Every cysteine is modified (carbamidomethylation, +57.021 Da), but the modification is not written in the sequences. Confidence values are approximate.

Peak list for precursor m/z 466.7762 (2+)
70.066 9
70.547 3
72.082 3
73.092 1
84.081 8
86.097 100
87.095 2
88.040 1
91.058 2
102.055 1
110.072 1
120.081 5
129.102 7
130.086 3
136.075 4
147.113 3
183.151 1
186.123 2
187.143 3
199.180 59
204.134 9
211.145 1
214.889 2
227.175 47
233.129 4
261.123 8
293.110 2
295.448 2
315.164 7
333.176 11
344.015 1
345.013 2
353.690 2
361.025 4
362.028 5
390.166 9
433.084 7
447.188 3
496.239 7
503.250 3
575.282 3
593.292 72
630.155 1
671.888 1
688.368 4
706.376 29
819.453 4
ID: ILLPYEGK (possible, 50%); alternatively LLLPYEGK (possible, 50%)
Mass alone cannot separate the I and L versions.
Observed mass: 931.538 Da
What each peak is (first sequence):
70.066 9 imm. P
70.547 3 ?
72.082 3 ?
73.092 1 ?
84.081 8 imm. K-NH3
86.097 100 imm. L/I
87.095 2 ?
88.040 1 ?
91.058 2 ?
102.055 1 imm. E
110.072 1 ?
120.081 5 ?
129.102 7 y1-H2O
130.086 3 y1-NH3
136.075 4 imm. Y
147.113 3 y1
183.151 1 internal-LP-CO
186.123 2 y2-H2O
187.143 3 ?
199.180 59 a2
204.134 9 y2
211.145 1 internal-LP
214.889 2 ?
227.175 47 b2
233.129 4 internal-PY-CO
261.123 8 internal-PY
293.110 2 internal-YE
295.448 2 ?
315.164 7 y3-H2O
333.176 11 y3
344.015 1 ?
345.013 2 ?
353.690 2 y6++
361.025 4 ?
362.028 5 ?
390.166 9 internal-PYE
433.084 7 ?
447.188 3 internal-PYEG
496.239 7 y4
503.250 3 internal-LPYE
575.282 3 y5-H2O
593.292 72 y5
630.155 1 ?
671.888 1 ?
688.368 4 y6-H2O
706.376 29 y6
819.453 4 y7

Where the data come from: Sample from Flavobacterium johnsoniae. Proteolysis was carried out with trypsin. The measurements were made on Q Exactive Plus. Fragment m/z values are singly charged equivalents where a charge could be assigned, and as recorded otherwise.